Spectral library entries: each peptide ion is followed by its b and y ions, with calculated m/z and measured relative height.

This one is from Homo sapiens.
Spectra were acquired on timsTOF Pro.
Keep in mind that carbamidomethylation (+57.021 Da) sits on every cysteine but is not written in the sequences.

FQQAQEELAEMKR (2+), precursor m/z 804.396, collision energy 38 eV
276.134	677	b2
303.214	406	y2
404.193	491	b3
434.254	372	y3
475.230	914	b4
634.334	390	y5
747.418	813	y6
861.374	643	b7
876.461	999	y7
1005.503	440	y8
1045.495	711	b9
1133.562	406	y9
1204.599	542	y10

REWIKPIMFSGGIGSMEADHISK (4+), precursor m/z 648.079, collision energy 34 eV
234.145	705	y2
286.151	411	b2
300.161	243	y5²⁺
347.229	378	y3
405.735	428	b6²⁺
462.277	378	b7²⁺
472.230	185	b3
527.797	319	b8²⁺
585.314	428	b4
599.315	302	y5
601.331	462	b9²⁺
670.352	999	y6
701.869	537	b12²⁺
713.409	210	b5
799.394	285	y7
830.437	403	b15²⁺
890.424	176	y17²⁺
895.958	403	b16²⁺
923.546	210	b7
930.435	101	y8
960.479	84	b17²⁺
1017.467	201	y9
1074.488	260	y10
1122.040	546	b20²⁺

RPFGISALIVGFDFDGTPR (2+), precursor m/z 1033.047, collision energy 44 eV
254.161	999	b2
430.241	848	y4
545.268	588	y5
571.335	876	b5
692.336	547	y6
729.404	342	b7
807.363	780	y7
955.572	287	b9
1110.521	602	y10
1223.605	150	y11
1373.758	397	b13

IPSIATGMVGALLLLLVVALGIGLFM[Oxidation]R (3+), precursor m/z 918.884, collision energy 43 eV
298.176	333	b3
322.154	216	y2
405.221	253	y7²⁺
469.223	494	y3
482.297	290	b5
497.281	154	y9²⁺
546.815	395	y10²⁺
582.307	574	y4
583.345	296	b6
596.350	333	y11²⁺
639.328	456	y5
752.412	383	y6
771.407	345	b8
809.434	999	y7
870.475	315	b9
922.518	302	y8
927.497	370	b10
993.555	364	y9
998.534	62	b11
1092.623	210	y10
1111.618	136	b12
1191.692	148	y11
1224.702	148	b13
1304.776	68	y12
1337.786	74	b14
1450.870	154	b15

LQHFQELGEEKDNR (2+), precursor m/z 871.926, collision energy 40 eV
289.162	695	y2
379.209	579	b3
526.277	362	b4
654.336	666	b5
661.326	999	y5
783.378	637	b6
790.369	767	y6
847.390	898	y7
896.462	420	b7
960.474	536	y8
1082.526	637	b9
1089.517	145	y9
1217.576	956	y10
1364.644	159	y11
1501.703	449	y12

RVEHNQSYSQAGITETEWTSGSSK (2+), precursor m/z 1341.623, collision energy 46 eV
522.278	338	b4
566.278	397	y6
636.321	999	b5
752.357	867	y7
1212.538	661	y11

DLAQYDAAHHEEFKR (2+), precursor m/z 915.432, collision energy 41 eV
229.118	790	b2
300.155	516	b3
428.214	999	b4
450.282	370	y3
579.325	758	y4
591.277	838	b5
706.304	693	b6
708.367	193	y5
777.341	902	b7
845.426	886	y6
848.378	370	b8
982.485	580	y7
985.437	403	b9
1053.522	435	y8
1124.560	177	y9
1655.745	177	b14